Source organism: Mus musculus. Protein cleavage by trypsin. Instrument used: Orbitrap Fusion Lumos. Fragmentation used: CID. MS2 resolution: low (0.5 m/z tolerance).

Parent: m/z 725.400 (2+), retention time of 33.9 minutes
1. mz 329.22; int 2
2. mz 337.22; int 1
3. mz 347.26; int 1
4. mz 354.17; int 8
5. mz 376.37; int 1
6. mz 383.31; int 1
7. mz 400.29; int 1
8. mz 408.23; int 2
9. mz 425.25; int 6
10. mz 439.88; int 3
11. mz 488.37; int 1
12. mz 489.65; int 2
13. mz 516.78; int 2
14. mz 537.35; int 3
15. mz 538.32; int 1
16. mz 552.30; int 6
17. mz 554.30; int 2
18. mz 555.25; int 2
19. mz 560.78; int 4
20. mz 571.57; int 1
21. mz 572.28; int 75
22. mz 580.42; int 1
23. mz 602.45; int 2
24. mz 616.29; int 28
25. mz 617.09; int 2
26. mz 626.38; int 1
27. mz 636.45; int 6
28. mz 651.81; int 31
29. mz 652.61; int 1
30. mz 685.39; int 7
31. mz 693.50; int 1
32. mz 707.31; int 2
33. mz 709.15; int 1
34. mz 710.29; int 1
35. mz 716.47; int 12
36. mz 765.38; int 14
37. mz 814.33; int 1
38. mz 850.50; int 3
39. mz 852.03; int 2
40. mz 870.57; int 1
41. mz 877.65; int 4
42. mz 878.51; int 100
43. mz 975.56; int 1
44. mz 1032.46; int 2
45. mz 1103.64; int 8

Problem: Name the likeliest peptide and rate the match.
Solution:
* [+229.1629]-GIHVEIPGAQAE (almost certain, 99%)

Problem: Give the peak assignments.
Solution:
* 439.88 = b6 2+
* 537.35 = b3
* 538.32 = b3 isotope
* 552.30 = b9 2+
* 555.25 = y6-NH3
* 572.28 = y6
* 616.29 = b10 2+
* 636.45 = b4
* 651.81 = b11 2+
* 685.39 = y7
* 716.47 = p-H2O 2+
* 765.38 = b5
* 850.50 = a6
* 878.51 = b6
* 1103.64 = b9

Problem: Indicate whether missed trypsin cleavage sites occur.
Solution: Missed sites: 0.

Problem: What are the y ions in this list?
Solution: y6 and y7.